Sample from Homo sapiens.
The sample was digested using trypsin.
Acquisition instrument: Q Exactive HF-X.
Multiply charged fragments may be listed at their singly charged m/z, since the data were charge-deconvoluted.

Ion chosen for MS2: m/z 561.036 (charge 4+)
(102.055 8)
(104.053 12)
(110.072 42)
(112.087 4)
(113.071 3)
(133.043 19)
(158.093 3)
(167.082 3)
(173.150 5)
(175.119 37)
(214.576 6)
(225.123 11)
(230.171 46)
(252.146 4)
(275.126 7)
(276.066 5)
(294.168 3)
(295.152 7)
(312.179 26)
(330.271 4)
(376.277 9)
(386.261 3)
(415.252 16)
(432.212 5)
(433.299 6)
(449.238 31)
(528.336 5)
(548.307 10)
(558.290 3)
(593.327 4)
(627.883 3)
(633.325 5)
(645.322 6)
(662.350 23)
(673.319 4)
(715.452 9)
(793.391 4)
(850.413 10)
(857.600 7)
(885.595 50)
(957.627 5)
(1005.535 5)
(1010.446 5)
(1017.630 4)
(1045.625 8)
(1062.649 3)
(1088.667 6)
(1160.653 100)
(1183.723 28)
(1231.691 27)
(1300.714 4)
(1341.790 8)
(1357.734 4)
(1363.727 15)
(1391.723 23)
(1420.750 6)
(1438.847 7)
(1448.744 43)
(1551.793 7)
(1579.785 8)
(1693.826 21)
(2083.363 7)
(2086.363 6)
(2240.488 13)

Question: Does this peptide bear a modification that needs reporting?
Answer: Yes; a TMT 6/10/11-plex tag on the N-terminus, a TMT 6/10/11-plex tag on K4, carbamidomethylation on C5 and carbamidomethylation on C8.

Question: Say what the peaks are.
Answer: y1 at 175.119, y2 at 312.179, y3 at 449.238, y3++ at 225.123, y4 at 548.307, y5 at 662.350, y6 at 793.391, y7 at 850.413, y8 at 1010.446, b2 at 415.252, b3 at 528.336, b4 at 885.595, b5 at 1045.625, b6 at 1160.653, b7 at 1231.691, b8 at 1391.723, b9 at 1448.744, b10 at 1579.785, b11 at 1693.826, y1-NH3 at 158.093, y2-H2O at 294.168, y2-NH3 at 295.152, y3-NH3 at 432.212, y5-NH3 at 645.322, a4 at 857.600, a5 at 1017.630, a8 at 1363.727, a9 at 1420.750, a10 at 1551.793, internal HH at 275.126, internal C[+57.0215]D at 276.066, internal K[+229.1629]C[+57.0215]D at 633.325, M immonium at 104.053, H immonium at 110.072, R-NH3 immonium at 112.087, C(cam) immonium at 133.043, whole tag at 230.171

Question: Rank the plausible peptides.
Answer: [+229.1629]-QGLK[+229.1629]C[+57.0215]DAC[+57.0215]GMNVHHR
Posterior probability: 99%
Competing matches: -